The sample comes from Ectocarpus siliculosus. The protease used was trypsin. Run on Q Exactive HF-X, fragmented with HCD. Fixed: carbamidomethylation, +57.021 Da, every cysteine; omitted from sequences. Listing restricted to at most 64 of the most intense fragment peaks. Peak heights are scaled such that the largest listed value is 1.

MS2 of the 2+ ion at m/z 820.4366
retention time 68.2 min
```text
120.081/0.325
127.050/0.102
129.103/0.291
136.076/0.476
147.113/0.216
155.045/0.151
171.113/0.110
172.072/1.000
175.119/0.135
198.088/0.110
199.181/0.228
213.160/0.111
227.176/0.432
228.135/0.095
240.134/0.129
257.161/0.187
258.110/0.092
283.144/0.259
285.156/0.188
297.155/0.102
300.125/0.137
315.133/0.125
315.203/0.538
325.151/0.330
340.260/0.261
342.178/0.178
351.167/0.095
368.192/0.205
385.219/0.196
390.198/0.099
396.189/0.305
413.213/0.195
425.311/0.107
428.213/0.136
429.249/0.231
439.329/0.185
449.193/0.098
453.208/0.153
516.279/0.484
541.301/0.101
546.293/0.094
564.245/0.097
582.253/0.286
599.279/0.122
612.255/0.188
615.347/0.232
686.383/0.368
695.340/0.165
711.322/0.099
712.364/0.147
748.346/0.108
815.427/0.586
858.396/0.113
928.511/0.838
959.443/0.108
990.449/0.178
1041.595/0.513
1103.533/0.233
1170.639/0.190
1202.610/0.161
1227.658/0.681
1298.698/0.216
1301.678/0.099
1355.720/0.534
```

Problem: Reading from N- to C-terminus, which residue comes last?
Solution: Lysine (K).

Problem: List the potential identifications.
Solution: GNIGAGEIIEAVSNPAK
Chance of being right: 99%

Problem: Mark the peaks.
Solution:
mz,ion
129.103,y1-H2O
147.113,y1
155.045,b2-NH3
171.113,internal IG
172.072,b2
228.135,internal NI
257.161,a3
258.110,internal AGE
285.156,b3
315.133,internal GAGE
315.203,y3
325.151,b4-NH3
342.178,b4
385.219,a5
396.189,b5-NH3
413.213,b5
429.249,y4
453.208,b6-NH3
516.279,y5
582.253,b7-NH3
599.279,b7
615.347,y6
686.383,y7
695.340,b8-NH3
712.364,b8
815.427,y8
928.511,y9
1041.595,y10
1170.639,y11
1227.658,y12
1298.698,y13
1355.720,y14
Another precursor seems to contribute: IIIVVINQSDGVDAGK, 2+, precursor 820.97. Ions: b2 227.176, b3 340.260, y4 390.198, b4 439.329, y6 546.293, y8 748.346, y10 990.449, y11 1103.533, y12 1202.610, y13 1301.678